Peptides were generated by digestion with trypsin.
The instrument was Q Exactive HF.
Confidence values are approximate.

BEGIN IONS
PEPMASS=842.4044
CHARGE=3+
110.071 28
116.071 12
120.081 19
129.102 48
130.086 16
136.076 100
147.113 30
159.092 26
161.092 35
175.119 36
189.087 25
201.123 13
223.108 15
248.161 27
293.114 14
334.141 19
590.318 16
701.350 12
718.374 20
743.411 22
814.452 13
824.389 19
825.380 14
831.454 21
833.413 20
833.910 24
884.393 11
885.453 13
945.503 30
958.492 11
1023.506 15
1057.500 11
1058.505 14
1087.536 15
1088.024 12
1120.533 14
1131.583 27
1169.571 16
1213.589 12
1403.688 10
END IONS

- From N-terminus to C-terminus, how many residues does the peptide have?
  Number of residues: 21.

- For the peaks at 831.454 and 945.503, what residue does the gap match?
  The distance between the peaks is 114.049, which fits the residue mass of asparagine (N), 114.043.

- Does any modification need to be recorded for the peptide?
  No, there is none to report.

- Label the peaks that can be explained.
  147.113 = y1+, 248.161 = y2+, 590.318 = y5+, 718.374 = y6+, 831.454 = y7+, 945.503 = y8+, 1131.583 = y9+, 958.492 = y16++, 1087.536 = y18++, 189.087 = b2+, 129.102 = y1-H2O+, 130.086 = y1-NH3+, 116.071 = y2-NH3++, 701.350 = y6-NH3+, 334.141 = b3-H2O+, 161.092 = a2+, 201.123 = internal VT, 293.114 = internal YE, 110.071 = imm. H, 120.081 = imm. F, 136.076 = imm. Y, 159.092 = imm. W

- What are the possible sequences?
  TSYEEFTHKDGVWNLQNEVTK
Probability correct: 99%

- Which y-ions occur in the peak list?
  y1, y2, y5, y6, y7, y8, y9, y16 and y18.

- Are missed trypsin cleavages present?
  The count is 1, after K9.

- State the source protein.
  Pre-mRNA-processing-splicing factor 8 (PRPF8, Q6P2Q9), residues 1202 to 1222.

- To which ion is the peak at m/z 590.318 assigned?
  What appears at m/z 590.318 is y5+, namely the last 5 residues (NEVTK), charge 1+.